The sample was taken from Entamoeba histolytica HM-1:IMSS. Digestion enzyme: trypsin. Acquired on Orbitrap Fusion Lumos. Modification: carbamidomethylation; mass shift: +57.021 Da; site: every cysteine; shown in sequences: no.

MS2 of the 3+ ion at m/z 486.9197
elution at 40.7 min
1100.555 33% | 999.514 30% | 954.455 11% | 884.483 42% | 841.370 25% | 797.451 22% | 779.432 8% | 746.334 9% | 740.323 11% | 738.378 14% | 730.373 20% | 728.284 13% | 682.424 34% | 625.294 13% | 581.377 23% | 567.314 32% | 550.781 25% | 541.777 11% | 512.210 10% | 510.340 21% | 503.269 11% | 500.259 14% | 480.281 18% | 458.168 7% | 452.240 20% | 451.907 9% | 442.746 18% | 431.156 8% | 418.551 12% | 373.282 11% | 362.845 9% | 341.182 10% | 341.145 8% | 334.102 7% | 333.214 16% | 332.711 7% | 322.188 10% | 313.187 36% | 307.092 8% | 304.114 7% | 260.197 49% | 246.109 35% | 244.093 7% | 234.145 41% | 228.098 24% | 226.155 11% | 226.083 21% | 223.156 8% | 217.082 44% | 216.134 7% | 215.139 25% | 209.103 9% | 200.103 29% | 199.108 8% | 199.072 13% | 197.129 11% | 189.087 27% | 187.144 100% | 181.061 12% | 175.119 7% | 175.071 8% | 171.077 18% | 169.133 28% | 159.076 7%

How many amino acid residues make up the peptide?
14 amino acid residues.

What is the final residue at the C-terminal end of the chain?
K, that is, lysine.

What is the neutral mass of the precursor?
First m/z − 1.00728, then × 3: 1457.737 Da.

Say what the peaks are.
- y2, 260.197
- y3, 373.282
- y3²⁺, 187.144
- y4, 510.340
- y5, 581.377
- y6, 682.424
- y7, 797.451
- y8, 884.483
- y8²⁺, 442.746
- y9, 999.514
- y9²⁺, 500.259
- y10, 1100.555
- y10²⁺, 550.781
- b3, 246.109
- y6-H2O²⁺, 332.711
- y10-H2O²⁺, 541.777
- b3-H2O, 228.098
- b4-H2O, 341.182
- int. GT, 159.076
- int. TD-CO, 189.087
- int. TI-H2O, 197.129
- int. TD-H2O, 199.072
- int. AH, 209.103
- int. TI, 215.139
- int. TD, 217.082
- int. TDS, 304.114
- int. AHI, 322.188

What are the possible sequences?
SGTITDSDTAHIIK, confident, 99%
Likely also present: ENYSFVSK (2+, m/z 487.23): y2 234.145, b2 244.093, y3 333.214, y4 480.281, y5 567.314, y6 730.373, b6 740.323